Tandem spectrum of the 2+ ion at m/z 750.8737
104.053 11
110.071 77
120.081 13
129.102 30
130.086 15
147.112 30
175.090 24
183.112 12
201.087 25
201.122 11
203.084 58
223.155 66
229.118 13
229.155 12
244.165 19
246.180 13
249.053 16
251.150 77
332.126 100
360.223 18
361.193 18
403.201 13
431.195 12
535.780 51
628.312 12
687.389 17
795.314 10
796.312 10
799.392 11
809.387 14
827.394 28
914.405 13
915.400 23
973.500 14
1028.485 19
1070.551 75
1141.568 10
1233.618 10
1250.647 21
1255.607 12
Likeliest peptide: MAEVPPSEAMTLPK
Assignment confidence: fairly confident, 90%
Chemical formula: C65H109N15O21S2
Monoisotopic mass: 1499.7364 Da
Error: -2.4 ppm
Intensity explained: 44%
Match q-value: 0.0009
Protein: Microtubule-associated protein (MAP2, A0A2R8P7U8)
Precursor neutral mass: 1499.733 Da
Peak identities: 104.053 is immonium M, 129.102 is y1-H2O+, 130.086 is y1-NH3+, 147.112 is y1+, 175.090 is a2+, 203.084 is b2+, 244.165 is y2+, 332.126 is b3+, 403.201 is a4+, 431.195 is b4+, 535.780 is y10++, 973.500 is y9+, 1070.551 is y10+

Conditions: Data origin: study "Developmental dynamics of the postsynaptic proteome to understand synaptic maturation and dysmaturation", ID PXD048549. Species in the dataset: Callithrix jacchus and Mus musculus. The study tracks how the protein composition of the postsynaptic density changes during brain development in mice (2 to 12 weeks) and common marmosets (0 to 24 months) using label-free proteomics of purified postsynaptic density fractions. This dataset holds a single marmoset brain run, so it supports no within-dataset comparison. Enzyme used for proteolysis: trypsin. Instrument used: Q Exactive HF-X. Fragmentation used: HCD.